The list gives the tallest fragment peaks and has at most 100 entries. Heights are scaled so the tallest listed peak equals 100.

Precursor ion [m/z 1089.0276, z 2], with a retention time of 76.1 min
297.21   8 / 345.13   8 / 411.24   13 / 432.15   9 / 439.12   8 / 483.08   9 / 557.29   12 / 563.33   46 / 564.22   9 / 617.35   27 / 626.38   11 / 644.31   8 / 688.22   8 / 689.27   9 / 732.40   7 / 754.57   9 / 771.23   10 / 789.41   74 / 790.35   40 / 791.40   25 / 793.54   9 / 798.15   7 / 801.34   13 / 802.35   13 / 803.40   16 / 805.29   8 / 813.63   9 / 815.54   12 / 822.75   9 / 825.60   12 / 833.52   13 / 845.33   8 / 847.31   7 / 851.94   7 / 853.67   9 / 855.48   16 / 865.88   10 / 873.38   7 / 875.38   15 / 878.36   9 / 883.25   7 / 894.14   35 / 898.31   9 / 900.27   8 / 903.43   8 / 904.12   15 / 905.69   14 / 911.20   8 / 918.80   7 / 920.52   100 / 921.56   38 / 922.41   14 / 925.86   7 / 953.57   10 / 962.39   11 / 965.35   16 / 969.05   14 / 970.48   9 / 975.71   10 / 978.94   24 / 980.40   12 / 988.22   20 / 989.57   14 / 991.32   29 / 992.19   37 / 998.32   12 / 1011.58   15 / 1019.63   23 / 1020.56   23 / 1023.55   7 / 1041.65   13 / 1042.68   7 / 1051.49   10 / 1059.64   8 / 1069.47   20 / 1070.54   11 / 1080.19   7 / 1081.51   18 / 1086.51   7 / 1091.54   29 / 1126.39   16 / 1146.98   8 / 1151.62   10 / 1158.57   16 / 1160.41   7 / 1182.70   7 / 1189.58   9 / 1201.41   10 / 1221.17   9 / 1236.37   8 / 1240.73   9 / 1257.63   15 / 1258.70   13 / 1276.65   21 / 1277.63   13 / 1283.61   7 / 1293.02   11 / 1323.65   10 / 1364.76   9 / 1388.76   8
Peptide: VISEQSEQSVAVMPEPSMTK, 90%
Modified residues: none | Share of listed intensity explained: 36% | Bond coverage: 8 of 19 | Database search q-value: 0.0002 | Protein: Protein SON (SON, P18583) | Protein positions: 221-240 | Species: Homo sapiens | Measured neutral mass: 2176.041 Da | Peptide ends: one end was not made by the enzyme
Fragment annotation: 920.52 is y8+, 789.41 is y7+, 563.33 is y5+, 790.35 is y7+ iso1, 921.56 is y8+ iso1, 1019.63 is y9+, 1276.65 is y12+, 1069.47 is b10-H2O+, 1158.57 is b11+, 1257.63 is b12+, 411.24 is b4-H2O+, 1258.70 is b12+ iso1, 1277.63 is y12+ iso1, 557.29 is b5+, 626.38 is b6-H2O+, 564.22 is y5+ iso1, 1189.58 is y11+, 970.48 is b9-H2O+, 1388.76 is b13+, 903.43 is y8-NH3+, 644.31 is b6+, 1059.64 is a10+, 1080.19 is precursor-H2O++, 873.38 is a8+

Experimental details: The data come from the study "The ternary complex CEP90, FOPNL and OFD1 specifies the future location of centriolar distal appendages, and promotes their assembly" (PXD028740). organism=Homo sapiens. Experimental condition: strain: HEK293 Flp-In T-REx; material: centrosome-nucleus complexes; extract: streptavidin pull-down (BioID). Peptides were generated by digestion with trypsin. Setup: Orbitrap Fusion, CID. Fragment m/z values are accurate only to about 0.5.